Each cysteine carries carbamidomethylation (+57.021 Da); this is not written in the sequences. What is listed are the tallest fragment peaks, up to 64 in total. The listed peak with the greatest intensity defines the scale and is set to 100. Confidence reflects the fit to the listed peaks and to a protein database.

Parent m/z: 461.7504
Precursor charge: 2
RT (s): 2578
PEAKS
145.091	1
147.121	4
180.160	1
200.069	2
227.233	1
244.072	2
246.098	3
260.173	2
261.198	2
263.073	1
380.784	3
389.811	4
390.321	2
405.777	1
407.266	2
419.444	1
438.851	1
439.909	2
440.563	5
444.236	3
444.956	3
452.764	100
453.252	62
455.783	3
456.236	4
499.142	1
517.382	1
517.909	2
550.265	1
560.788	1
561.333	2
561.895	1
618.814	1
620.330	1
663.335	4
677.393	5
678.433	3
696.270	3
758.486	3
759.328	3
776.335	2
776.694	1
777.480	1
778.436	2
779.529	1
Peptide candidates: {"SGTGNVFIK": "firm, 99%"}
Molecular formula: C41H67N11O13; Bonds covered: 4 of 8; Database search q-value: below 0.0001; Source protein: Polyadenylate-binding protein (AB1Y20_007523, A0AB34IY51); Organism: Prymnesium parvum; Observed mass: 921.486 Da
Ions assigned: y3+ (407.266), y6+ (677.393), y7+ (778.436), b7+ (663.335), parent-H2O++ (452.764), parent-NH3++ (453.252)

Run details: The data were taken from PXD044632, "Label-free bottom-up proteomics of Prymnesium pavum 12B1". Taxonomy: Prymnesium parvum. The sample: strain: 12B1; material: lyophilized cell pellet; extract: tryptic peptides (urea/SDS lysate). Proteins were cut into peptides with trypsin. Tandem mass spectra were obtained on Orbitrap Fusion by means of CID fragmentation.